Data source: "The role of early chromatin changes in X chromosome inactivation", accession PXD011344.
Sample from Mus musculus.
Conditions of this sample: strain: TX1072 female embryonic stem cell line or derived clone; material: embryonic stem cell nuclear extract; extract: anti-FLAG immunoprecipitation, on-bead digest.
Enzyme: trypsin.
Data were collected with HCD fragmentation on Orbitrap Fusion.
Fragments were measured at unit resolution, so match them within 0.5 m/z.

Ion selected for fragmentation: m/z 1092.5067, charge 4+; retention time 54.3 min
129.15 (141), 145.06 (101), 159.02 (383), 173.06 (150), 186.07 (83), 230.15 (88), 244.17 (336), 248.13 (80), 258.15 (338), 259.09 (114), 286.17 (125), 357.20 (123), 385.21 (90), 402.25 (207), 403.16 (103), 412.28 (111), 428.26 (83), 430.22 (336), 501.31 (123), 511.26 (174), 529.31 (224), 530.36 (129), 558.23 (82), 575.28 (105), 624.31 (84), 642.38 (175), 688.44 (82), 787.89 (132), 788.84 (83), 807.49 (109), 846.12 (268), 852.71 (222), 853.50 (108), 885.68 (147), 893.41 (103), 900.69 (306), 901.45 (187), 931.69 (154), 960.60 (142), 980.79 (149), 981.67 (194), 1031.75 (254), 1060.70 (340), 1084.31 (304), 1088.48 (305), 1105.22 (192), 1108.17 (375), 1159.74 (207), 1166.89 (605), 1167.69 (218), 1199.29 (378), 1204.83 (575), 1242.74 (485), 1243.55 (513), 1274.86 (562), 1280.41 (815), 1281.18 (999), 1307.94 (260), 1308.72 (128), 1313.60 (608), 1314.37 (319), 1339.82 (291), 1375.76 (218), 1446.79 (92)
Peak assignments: 1280.41: y32+++, 1313.60: y33+++, 1166.89: y29+++, 1204.83: y30+++, 1274.86: y21++, 1242.74: y31+++, 159.02: imm(W), 244.17: b3, 430.22: b4, 846.12: b15++, 529.31: b5, 852.71: y14++, 1375.76: y11, 402.25: a4, 1159.74: y19++, 642.38: b6, 511.26: b5-H2O, 173.06: b2, 129.15: y1-H2O, 787.89: y13++, 501.31: a5, 412.28: b4-H2O, 893.41: y7-NH3 or y22+++, 145.06: a2, 230.15: y2-H2O, 624.31: b6-H2O, 688.44: y11++, 248.13: y2
ID: TAAWVLNNGQYEEDVEETEQNQDEAKHAEKYEQEITK (fairly confident, 90%)
Calculated mass: 4365.9786 Da; Error: +4.4 ppm; Matched intensity: 49%; Bond coverage: 14 of 36; Protein: RAS protein activator like 2 (Rasal2, E9PW37); Residues: 1106-1142; Precursor neutral mass: 4365.998 Da